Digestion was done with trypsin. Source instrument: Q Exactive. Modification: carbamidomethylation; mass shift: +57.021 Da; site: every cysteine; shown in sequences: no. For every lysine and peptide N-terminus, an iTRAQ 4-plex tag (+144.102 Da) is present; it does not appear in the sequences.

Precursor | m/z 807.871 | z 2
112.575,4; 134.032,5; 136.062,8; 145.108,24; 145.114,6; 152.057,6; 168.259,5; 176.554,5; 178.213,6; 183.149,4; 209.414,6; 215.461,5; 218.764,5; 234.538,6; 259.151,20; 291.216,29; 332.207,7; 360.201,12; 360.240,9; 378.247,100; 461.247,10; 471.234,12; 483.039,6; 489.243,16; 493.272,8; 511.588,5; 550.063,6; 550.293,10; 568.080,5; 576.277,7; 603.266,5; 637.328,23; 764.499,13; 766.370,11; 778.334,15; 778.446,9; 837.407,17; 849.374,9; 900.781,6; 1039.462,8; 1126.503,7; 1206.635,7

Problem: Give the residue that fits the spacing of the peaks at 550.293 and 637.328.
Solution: The peaks are 87.035 apart, matching serine (S) with residue mass 87.032.

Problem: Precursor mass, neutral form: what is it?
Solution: 1613.727 Da, from (m/z − 1.00728) × 2.

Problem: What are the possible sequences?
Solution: NTESSDAESGDSK [high]

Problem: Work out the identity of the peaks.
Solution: cleaved tag at 145.11; b(1)+ at 259.15; y(1)+ at 291.22; a(2)+ at 332.21; b(2)+ at 360.20; y(2)-H2O+ at 360.24; y(2)+ at 378.25; a(3)+ at 461.25; b(3)-H2O+ at 471.23; b(3)+ at 489.24; y(3)+ at 493.27; y(4)+ at 550.29; b(4)+ at 576.28; y(5)+ at 637.33; y(6)+ at 766.37; b(6)+ at 778.33; y(7)+ at 837.41; b(7)+ at 849.37; y(9)+ at 1039.46; y(10)+ at 1126.50

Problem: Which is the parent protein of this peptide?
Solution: Cylicin-1 (Cylc1, A0A1B0GR13), residues 331 to 343.